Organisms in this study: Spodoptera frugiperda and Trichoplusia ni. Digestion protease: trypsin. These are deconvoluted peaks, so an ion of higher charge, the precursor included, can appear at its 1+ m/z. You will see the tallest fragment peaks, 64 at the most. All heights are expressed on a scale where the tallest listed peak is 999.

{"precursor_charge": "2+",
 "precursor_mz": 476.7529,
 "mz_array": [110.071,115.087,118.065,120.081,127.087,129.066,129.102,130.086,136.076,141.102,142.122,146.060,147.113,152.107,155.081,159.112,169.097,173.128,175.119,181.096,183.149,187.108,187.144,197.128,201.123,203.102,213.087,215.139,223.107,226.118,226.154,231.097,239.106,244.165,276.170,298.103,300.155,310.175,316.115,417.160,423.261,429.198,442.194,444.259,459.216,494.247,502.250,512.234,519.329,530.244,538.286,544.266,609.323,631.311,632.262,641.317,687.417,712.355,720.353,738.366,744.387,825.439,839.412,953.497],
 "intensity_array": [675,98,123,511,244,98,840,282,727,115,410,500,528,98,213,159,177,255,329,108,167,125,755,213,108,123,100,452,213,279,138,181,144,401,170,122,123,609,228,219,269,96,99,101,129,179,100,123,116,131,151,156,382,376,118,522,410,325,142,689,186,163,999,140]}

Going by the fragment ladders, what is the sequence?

A neutral mass of 951.491 Da follows from the precursor at m/z 476.7529 with charge 2+.

The y ladder begins at 19.018 (water plus a proton) and is read from the C-terminus:
y1 147.113: +128.095 = K
y2 310.175: +163.062 = Y
y3 423.261: +113.086 = L/I
y4 538.286: +115.025 = D
y5 609.323: +71.037 = A
y6 738.366: +129.043 = E
y7 839.412: +101.046 = T
Delta (MH+ - last y): 113.09 = L/I

From the N-terminus, the b series, with one proton (1.007) as its origin:
b2 215.139: +214.132 = a gap, perhaps L/I + T
b? 530.244: +315.105 = a gap, perhaps E + W
Spacing between the final b ion and MH+ minus water: 404.24 = residues not identified by this step

The matching peptide is ITEADLYK; 951.491 Da is its calculated mass. Note that the steps do not separate L from I.

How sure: near certain, 99%
Labelled peaks: y1+ = 147.11, y2+ = 310.18, y3+ = 423.26, y4+ = 538.29, y5+ = 609.32, y6+ = 738.37, y7+ = 839.41, b2+ = 215.14, b5+ = 530.24, y1-H2O+ = 129.10, y1-NH3+ = 130.09, y6-H2O+ = 720.35, b2-H2O+ = 197.13, b5-H2O+ = 512.23, a2+ = 187.14, a5+ = 502.25, internal EAD-H2O = 298.10, internal ADL = 300.16, internal EAD = 316.12, internal TEAD = 417.16, internal EADL = 429.20, immonium Y = 136.08